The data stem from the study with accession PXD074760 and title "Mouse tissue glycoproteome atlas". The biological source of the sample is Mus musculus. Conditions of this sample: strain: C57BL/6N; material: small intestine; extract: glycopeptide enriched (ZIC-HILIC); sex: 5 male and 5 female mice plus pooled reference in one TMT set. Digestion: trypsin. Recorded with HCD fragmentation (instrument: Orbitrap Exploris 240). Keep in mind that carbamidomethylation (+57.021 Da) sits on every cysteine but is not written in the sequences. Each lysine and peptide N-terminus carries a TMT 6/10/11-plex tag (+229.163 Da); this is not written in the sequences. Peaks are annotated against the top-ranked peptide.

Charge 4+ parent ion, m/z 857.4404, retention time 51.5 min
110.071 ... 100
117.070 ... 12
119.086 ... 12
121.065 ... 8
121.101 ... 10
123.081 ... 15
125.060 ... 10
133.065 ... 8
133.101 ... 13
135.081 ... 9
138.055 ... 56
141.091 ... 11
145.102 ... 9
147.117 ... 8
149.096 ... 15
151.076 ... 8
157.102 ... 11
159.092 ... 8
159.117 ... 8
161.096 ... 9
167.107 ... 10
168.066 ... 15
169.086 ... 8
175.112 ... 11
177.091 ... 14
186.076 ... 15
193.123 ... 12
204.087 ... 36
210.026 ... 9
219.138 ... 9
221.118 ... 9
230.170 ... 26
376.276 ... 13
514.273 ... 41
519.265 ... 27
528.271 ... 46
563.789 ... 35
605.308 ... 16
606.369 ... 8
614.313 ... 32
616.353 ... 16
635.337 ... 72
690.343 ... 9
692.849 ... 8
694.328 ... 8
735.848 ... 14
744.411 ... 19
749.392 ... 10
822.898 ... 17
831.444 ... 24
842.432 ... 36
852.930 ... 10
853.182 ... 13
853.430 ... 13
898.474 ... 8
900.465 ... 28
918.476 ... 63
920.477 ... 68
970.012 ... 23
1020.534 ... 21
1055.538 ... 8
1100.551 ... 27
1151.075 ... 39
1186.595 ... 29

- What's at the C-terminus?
  Lysine, written K.

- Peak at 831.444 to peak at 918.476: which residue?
  The spacing comes out at 87.032. That corresponds to serine (S), residue mass 87.032.

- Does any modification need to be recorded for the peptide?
  Negative.

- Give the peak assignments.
  376.28 y1 | 606.37 y3 | 898.47 y5 | 635.34 y9 2+ | 692.85 y10 2+ | 749.39 y11 2+ | 842.43 y12 2+ | 920.48 y14 2+ | 970.01 y15 2+ | 1020.53 y16 2+ | 1100.55 y17 2+ | 1151.08 y18 2+ | 1186.60 y19 2+ | 616.35 b4 | 744.41 b5 | 831.44 b6 | 918.48 b7 | 1055.54 b8 | 528.27 b8 2+ | 563.79 b9 2+ | 614.31 b10 2+ | 694.33 b11 2+ | 822.90 b14 2+ | 900.47 b7-H2O | 519.27 b8-H2O 2+ | 605.31 b10-H2O 2+ | 735.85 b12-H2O 2+ | 852.93 p-H2O 4+ | 853.18 p-NH3 4+ | 110.07 immonium H | 159.09 immonium W | 230.17 whole tag | 853.43 p-NH3 4+ isotope

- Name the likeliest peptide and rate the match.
  VASEQSSHATCTVGVWIDAGSRYETEK (secure)

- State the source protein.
  Cytochrome b-c1 complex subunit 1, mitochondrial (Uqcrc1, Q9CZ13), residues 59 to 85.

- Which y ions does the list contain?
  y1, y3, y5, y9, y10, y11, y12, y14, y15, y16, y17, y18 and y19.